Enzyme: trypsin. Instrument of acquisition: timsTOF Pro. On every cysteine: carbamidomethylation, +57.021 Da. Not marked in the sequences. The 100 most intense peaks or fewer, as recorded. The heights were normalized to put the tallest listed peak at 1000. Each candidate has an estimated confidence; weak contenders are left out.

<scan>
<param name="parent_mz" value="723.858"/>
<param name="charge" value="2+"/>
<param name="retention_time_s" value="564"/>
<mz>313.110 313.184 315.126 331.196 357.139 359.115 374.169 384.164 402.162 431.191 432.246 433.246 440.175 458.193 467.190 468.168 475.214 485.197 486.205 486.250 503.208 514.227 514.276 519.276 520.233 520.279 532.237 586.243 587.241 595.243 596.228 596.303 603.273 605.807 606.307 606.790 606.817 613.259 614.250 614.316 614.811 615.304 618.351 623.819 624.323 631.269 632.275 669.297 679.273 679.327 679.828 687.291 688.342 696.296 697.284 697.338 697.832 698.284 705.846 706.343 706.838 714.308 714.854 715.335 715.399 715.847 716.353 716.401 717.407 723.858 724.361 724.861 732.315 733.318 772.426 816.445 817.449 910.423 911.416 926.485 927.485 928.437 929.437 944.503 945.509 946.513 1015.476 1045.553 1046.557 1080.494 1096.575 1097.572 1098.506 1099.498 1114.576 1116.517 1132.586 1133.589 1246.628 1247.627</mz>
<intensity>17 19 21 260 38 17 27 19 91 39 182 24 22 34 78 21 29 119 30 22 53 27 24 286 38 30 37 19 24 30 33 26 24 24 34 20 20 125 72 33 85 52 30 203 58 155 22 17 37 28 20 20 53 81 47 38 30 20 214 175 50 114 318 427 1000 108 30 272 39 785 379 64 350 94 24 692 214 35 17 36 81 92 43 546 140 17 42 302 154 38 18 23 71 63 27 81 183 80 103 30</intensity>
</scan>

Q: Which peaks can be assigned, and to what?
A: 715.399: y7, 723.858: precursor²⁺, 816.445: y8, 944.503: y9, 715.335: precursor-NH3²⁺, 724.361: precursor²⁺+i, 732.315: b7, 714.854: precursor-H2O²⁺, 1045.553: y10, 519.276: y5, 716.401: y7+i, 331.196: y3, 817.449: y8+i, 623.819: y12²⁺, 1132.586: y11, 432.246: y4, 631.269: b6, 1046.557: y10+i, 945.509: y9+i, 613.259: b6-H2O, 485.197: b5-H2O, 714.308: b7-H2O, 1246.628: y12, 733.318: b7+i, 928.437: b9, 402.162: b4, 614.811: y12-H2O²⁺, 927.485: y9-NH3, 1116.517: b11, 1133.589: y11+i, 614.250: b6-NH3, 1098.506: b11-H2O, 724.861: precursor²⁺+2i, 624.323: y12²⁺+i, 688.342: y13²⁺, 503.208: b5, 615.304: y12-NH3²⁺, 929.437: b9+i, 1015.476: b10, 431.191: internal NSTQ, 717.407: y7+2i, 926.485: y9-H2O, 910.423: b9-H2O, 486.205: b5-H2O+i, 1247.627: y12+i, 618.351: y6, 520.279: y5+i, 475.214: a5, 679.327: y13-H2O²⁺, 1114.576: y11-H2O, 374.169: a4, 514.276: y10-H2O²⁺, 603.273: a6, 433.246: y4+i, 632.275: b6+i, 315.126: b3, 679.828: y13-H2O²⁺+i, 313.184: y3-H2O, 946.513: y9+2i

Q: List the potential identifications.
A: AENSTQTPVSTPSK (firm)

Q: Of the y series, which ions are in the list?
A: y3, y4, y5, y6, y7, y8, y9, y10, y11, y12 and y13.